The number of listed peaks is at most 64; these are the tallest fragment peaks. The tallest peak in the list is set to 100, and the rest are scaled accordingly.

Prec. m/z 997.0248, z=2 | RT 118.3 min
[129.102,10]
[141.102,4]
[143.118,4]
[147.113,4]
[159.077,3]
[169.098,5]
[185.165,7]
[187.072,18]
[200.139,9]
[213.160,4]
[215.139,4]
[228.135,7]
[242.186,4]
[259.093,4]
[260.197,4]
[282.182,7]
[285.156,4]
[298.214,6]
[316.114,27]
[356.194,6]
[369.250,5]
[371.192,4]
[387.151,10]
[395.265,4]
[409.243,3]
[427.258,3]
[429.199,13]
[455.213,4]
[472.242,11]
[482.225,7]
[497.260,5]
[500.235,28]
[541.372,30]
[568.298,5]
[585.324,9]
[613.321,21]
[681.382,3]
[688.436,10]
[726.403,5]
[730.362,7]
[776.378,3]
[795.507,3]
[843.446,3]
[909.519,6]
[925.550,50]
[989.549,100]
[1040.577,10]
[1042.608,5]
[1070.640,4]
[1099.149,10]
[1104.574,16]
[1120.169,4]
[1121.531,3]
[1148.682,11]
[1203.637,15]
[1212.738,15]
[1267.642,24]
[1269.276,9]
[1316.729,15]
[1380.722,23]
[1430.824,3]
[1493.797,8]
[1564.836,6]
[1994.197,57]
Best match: GEEIAILYDPGM(ox)FPALLK (prob. 90%); else GEEIAILYDP(ox)GMFPALLK (prob. 5%)
Modified residues: oxidation on M12; Molecular formula: C93H145N19O27S; Matched intensity: 69%; Cleavages seen: 12 of 17; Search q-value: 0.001; Stretches of unproven order: G1-E2, P10-M12, P14-L16
Peak annotations (best match):
129.102 y1-H2O
141.102 internal PA-CO
147.113 y1
159.077 a2
169.098 internal PA
187.072 b2
242.186 y2-H2O
259.093 internal EE
260.197 y2
282.182 internal PAL
298.214 internal IAI
316.114 b3
395.265 internal PALL
427.258 internal EIAI
429.199 b4
472.242 a5
482.225 b5-H2O
500.235 b5
541.372 y5
585.324 a6
613.321 b6
688.436 y6
726.403 b7
925.550 y9-CH4SO
989.549 y9
1040.577 y10-CH4SO
1104.574 y10
1203.637 y11-CH4SO
1267.642 y11
1316.729 y12-CH4SO
1380.722 y12
1493.797 y13
1564.836 y14

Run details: Sample from Apis mellifera. Conditions of this sample: material: crude venom. enzyme=trypsin. The experiment used Q Exactive HF-X as its mass spectrometer.